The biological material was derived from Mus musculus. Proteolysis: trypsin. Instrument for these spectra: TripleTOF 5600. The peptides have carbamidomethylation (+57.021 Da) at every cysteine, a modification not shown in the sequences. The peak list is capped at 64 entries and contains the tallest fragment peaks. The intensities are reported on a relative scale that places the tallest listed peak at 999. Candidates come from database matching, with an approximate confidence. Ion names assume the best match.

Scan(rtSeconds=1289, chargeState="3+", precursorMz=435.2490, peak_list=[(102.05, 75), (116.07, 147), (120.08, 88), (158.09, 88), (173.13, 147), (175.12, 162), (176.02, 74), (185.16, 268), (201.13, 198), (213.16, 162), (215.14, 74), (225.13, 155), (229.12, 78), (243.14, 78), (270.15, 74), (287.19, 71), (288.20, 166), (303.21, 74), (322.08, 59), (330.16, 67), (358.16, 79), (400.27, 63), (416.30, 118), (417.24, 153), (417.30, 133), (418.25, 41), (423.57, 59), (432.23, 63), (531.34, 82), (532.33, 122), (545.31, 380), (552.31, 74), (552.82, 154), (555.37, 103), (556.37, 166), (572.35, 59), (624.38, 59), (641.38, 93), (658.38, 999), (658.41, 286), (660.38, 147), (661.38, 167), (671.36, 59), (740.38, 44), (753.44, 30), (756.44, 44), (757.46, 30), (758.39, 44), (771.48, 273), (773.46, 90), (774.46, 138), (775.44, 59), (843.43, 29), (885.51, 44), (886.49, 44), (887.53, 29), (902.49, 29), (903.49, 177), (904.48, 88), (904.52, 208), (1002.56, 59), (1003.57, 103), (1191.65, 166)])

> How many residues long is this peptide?
13 residues in total.

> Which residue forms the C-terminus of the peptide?
Proline, P.

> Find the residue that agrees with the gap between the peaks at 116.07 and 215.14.
Here the gap is 99.07, a match for valine (V) with its residue mass of 99.07.

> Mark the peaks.
116.07 y1
215.14 y2
213.16 b2
417.24 b4
545.31 b5
903.49 b9
185.16 a2
120.08 immonium F

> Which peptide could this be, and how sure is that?
LVFGQGTSLSVVP - 90%